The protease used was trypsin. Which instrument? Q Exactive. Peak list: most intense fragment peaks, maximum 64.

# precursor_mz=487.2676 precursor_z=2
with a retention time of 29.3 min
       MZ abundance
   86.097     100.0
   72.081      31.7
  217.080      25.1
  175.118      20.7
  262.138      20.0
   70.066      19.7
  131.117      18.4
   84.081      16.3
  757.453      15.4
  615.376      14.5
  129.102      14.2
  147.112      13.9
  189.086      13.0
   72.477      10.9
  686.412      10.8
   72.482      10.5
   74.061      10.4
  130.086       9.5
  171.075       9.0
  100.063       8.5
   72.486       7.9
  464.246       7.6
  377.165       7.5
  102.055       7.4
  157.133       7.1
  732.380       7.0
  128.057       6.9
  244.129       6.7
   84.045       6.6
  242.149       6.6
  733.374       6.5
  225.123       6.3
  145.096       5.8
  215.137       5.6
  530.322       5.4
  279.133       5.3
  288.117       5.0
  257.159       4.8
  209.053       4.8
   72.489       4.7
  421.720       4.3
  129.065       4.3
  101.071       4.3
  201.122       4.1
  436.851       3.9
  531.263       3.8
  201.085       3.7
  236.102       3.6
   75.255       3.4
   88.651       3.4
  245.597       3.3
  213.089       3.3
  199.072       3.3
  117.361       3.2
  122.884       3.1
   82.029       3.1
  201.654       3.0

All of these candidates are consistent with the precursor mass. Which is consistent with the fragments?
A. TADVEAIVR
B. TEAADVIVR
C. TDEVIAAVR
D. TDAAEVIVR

The answer is D. Per candidate, the matched b and y ions number 3 for A, 1 for B, 3 for C and 6 for D.

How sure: probable
Identified fragments:
* 175.118 = y1 +R
* 615.376 = y5
* 686.412 = y6 +A
* 757.453 = y7 +A
* 217.080 = b2 +TD
* 288.117 = b3 +A
* 257.159 = y2-NH3
* 199.072 = b2-H2O
* 74.061 = a1
* 189.086 = a2
* 201.085 = internal AE
* 72.081 = immonium V
* 84.045 = immonium E-H2O
* 86.097 = immonium L/I
* 102.055 = immonium E